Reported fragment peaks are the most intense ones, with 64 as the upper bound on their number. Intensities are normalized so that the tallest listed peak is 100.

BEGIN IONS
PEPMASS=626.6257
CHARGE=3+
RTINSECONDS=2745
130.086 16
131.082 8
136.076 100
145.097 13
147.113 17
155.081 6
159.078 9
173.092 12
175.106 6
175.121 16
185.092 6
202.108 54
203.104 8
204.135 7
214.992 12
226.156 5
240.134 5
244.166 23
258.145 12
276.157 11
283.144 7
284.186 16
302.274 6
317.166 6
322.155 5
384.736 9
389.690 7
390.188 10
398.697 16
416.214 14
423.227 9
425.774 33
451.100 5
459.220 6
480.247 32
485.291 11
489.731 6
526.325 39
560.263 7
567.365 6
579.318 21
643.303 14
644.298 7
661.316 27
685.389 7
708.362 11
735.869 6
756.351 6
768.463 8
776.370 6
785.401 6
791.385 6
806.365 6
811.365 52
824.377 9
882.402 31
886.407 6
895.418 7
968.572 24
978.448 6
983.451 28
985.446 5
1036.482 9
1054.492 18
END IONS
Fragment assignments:
147.113: y1
276.157: y2
423.227: y3
480.247: y4
579.318: y5
708.362: y6
811.365: y7
882.402: y8
983.451: y9
1054.492: y10
203.104: b2
560.263: b5
661.316: b6
824.377: b7
895.418: b8
130.086: y1-NH3
258.145: y2-H2O
1036.482: y10-H2O
185.092: b2-H2O
643.303: b6-H2O
644.298: b6-NH3
322.155: b6-H2O^2+
806.365: b7-H2O
978.448: b9-H2O
489.731: b9-H2O^2+
175.106: a2
145.097: internal-AT-CO
155.081: internal-AT-H2O
173.092: internal-AT
459.220: internal-TKDN
136.076: immonium Y
Sequence: TTKDNTYATACEVGFEK 0.99
Chemical formula: C80H124N20O30S
Theoretical neutral mass: 1876.8513 Da
Mass error: +2.1 ppm
Protein: Alkaline phosphatase (Esi_0016_0048, D7FLI4)
Residues: 157-173
Taxon: Ectocarpus siliculosus
Neutral mass: 1876.855 Da
Residues whose order the peaks leave open: K3-N5

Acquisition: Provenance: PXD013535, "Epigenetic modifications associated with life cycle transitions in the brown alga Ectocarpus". The sample was sourced from Ectocarpus siliculosus. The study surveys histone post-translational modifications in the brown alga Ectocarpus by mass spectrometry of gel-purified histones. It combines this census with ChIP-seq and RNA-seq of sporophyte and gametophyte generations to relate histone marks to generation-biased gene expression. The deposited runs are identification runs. Sample details: strain: Ec32; material: histones from isolated nuclei; extract: acid-extracted histones, SDS-PAGE gel band, protease digest. Proteins were subjected to digestion with trypsin. Recorded with HCD fragmentation (instrument: Q Exactive HF-X).